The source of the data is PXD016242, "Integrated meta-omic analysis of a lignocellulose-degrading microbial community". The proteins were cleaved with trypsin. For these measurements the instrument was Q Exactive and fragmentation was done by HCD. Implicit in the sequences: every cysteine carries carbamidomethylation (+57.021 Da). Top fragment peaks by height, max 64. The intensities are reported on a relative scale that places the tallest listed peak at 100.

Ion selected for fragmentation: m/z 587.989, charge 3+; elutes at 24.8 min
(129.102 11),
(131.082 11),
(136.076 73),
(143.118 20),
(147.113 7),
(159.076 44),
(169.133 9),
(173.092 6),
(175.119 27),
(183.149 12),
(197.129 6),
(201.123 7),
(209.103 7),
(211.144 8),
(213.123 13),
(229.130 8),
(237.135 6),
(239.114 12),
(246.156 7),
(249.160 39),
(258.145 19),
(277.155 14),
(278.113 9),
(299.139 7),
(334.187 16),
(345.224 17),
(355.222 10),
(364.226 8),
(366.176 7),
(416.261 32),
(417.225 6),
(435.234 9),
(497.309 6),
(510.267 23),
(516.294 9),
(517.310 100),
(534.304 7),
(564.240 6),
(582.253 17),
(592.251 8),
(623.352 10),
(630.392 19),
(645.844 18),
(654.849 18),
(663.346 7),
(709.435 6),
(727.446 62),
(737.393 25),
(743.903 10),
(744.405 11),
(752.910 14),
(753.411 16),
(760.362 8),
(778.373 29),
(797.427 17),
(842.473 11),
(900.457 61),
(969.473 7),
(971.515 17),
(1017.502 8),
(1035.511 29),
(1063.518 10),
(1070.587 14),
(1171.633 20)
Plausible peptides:
* TGVPVHTVEDPLTAVAR: firm
Modifications: none
Share of listed intensity explained: 60%
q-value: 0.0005
Protein match: Cell shape-determining protein MreB (mreB, B5Y7Z0)
Observed mass: 1760.945 Da
Fragment annotation:
175.119  y1
246.156  y2
345.224  y3
416.261  y4
517.310  y5
630.392  y6
727.446  y7
364.226  y7^2
842.473  y8
971.515  y9
1070.587  y10
1171.633  y11
654.849  y12^2
752.910  y14^2
159.076  b2
258.145  b3
1035.511  b10
229.130  y2-17
709.435  y7-18
355.222  y7-18^2
645.844  y12-18^2
743.903  y14-18^2
1017.502  b10-18
131.082  a2
169.133  int. VP-28
173.092  int. TA
183.149  int. PL-28
197.129  int. VP
201.123  int. TV
211.144  int. PL
237.135  int. VH
239.114  int. HT
334.187  int. PVH
435.234  int. PVHT
534.304  int. PVHTV
663.346  int. PVHTVE
744.405  y14-18^2 isotope
753.411  y14^2 isotope